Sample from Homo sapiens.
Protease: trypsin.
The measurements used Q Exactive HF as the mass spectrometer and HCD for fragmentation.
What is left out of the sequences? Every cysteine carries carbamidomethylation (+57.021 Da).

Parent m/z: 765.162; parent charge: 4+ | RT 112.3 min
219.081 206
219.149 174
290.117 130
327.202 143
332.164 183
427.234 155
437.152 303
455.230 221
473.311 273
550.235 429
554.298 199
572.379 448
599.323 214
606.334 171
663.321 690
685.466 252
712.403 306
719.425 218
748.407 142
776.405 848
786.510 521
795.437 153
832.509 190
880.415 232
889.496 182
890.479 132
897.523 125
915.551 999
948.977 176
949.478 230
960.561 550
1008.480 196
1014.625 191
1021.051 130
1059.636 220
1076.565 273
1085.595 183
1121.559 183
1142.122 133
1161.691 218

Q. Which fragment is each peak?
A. 473.311 [y4], 572.379 [y5], 685.466 [y6], 786.510 [y7], 915.551 [y8], 1014.625 [y9], 1161.691 [y10], 1021.051 [y18(2+)], 219.081 [b2], 290.117 [b3], 437.152 [b4], 550.235 [b5], 663.321 [b6], 776.405 [b7], 889.496 [b8], 948.977 [b17(2+)], 1076.565 [y19-NH3(2+)], 599.323 [b6-CH4SO], 712.403 [b7-CH4SO], 748.407 [a7], 327.202 [int. LVN], 332.164 [int. AM(+15.99)I], 949.478 [b17(2+) iso1]

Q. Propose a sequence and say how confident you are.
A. M(+15.99)AAM(+15.99)ILLIQDDAVHTLQFVETLVNLVK
Match confidence: 99%

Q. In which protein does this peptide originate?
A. CCAAT/enhancer-binding protein zeta (CEBPZ, Q03701), residues 248 to 274.